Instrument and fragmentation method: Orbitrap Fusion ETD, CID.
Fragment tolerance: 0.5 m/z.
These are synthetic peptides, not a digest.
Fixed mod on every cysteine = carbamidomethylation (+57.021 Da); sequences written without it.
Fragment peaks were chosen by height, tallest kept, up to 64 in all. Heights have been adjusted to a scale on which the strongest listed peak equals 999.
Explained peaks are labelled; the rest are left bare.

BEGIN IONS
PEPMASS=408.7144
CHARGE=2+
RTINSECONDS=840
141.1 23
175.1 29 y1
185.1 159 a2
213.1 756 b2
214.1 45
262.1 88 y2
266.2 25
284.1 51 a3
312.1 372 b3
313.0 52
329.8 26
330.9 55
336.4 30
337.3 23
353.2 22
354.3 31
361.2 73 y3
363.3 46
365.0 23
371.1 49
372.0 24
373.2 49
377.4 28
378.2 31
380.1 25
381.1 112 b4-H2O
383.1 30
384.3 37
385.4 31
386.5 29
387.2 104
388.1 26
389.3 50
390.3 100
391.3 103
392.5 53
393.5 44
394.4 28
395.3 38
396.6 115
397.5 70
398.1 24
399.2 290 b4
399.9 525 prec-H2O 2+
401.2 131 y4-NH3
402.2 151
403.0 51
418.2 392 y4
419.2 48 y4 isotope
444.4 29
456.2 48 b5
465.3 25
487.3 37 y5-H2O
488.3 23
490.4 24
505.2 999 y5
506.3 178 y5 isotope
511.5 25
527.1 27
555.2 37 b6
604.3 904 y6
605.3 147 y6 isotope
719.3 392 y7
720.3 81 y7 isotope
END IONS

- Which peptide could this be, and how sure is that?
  {"PDVSGVSR": "secure"}

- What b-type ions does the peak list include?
  b2, b3, b4, b5 and b6.

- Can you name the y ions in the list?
  y1, y2, y3, y4, y5, y6 and y7.

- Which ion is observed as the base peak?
  The signal at m/z 505.2 corresponds to y5, namely the last 5 residues (SGVSR), charge 1+.